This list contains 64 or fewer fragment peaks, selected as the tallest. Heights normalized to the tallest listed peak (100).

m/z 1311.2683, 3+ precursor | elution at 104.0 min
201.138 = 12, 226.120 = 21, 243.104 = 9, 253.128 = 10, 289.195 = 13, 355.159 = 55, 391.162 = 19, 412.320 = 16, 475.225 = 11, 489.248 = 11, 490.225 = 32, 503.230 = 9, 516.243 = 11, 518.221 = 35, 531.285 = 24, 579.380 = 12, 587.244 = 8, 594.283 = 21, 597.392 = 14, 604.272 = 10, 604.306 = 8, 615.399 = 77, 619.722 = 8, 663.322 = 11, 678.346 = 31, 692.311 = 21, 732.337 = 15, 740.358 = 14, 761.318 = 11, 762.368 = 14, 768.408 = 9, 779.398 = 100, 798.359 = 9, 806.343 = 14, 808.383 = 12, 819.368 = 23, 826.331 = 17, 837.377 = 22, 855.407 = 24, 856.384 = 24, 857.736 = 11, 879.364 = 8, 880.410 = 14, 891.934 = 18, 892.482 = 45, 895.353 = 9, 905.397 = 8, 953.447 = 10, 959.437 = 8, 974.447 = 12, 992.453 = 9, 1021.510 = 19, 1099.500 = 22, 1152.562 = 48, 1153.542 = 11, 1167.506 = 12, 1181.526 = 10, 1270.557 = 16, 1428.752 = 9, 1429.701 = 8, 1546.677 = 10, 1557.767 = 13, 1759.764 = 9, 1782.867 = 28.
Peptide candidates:
- IFGEFSSSPFGDFQNVFDQPQEYIMELTFNQAAK (prob. 0.90)
Modifications: none
Calculated mass: 3930.8087 Da
Share of listed intensity explained: 46%
Backbone bonds with an ion: 12 of 33
From protein: DnaJ homolog subfamily A member 3, mitochondrial (Dnaja3, A6K4R9)
Organism: Rattus norvegicus
Peak assignments:
779.398  y7
355.159  int PQE
1152.562  y10
892.482  y8
518.221  int PQEY
490.225  int VFDQ
678.346  y6
1782.867  y15
531.285  y5
837.377  b8-H2O
1099.500  b10
594.283  b5
1021.510  y9
891.934  y15++
762.368  y7-NH3
1557.767  y13
1546.677  b14
1759.764  b16

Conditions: The biological source of the sample is Rattus norvegicus. Recorded for this sample: strain: Sprague-Dawley; material: liver tissue. The enzyme used for digestion was trypsin. Instrument used: impact II.